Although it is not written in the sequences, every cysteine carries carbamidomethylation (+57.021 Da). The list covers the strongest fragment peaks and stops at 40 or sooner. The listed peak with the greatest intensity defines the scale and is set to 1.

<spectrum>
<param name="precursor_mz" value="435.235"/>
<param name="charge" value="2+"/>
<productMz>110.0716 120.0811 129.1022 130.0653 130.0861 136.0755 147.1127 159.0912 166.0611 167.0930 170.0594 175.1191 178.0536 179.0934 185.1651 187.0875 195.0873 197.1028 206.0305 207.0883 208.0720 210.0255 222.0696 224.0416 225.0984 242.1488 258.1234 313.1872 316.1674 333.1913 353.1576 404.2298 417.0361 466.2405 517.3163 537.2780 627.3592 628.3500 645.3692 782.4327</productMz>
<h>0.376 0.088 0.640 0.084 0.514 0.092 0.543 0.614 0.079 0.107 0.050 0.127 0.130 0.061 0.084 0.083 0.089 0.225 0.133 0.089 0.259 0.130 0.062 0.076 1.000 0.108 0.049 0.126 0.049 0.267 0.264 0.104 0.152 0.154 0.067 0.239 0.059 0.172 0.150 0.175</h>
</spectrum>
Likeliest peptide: SHQLAWK
Confidence: firm, 99%
Modifications: none; Intensity explained: 75%; Cleavages seen: 6 of 6; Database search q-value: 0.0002; Stretches of unproven order: none
Ions assigned:
* 147.1127 = y1
* 333.1913 = y2
* 404.2298 = y3
* 517.3163 = y4
* 645.3692 = y5
* 782.4327 = y6
* 225.0984 = b2
* 353.1576 = b3
* 466.2405 = b4
* 537.2780 = b5
* 129.1022 = y1-H2O
* 130.0861 = y1-NH3
* 316.1674 = y2-NH3
* 628.3500 = y5-NH3
* 207.0883 = b2-H2O
* 197.1028 = a2
* 242.1488 = internal QL
* 258.1234 = internal AW
* 313.1872 = internal QLA
* 110.0716 = immonium H
* 159.0912 = immonium W

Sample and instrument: Digestion was done with trypsin. Acquired on Orbitrap Fusion. Peaks come from MaxQuant's processed lists, in which most multiply charged fragments are given as 1+.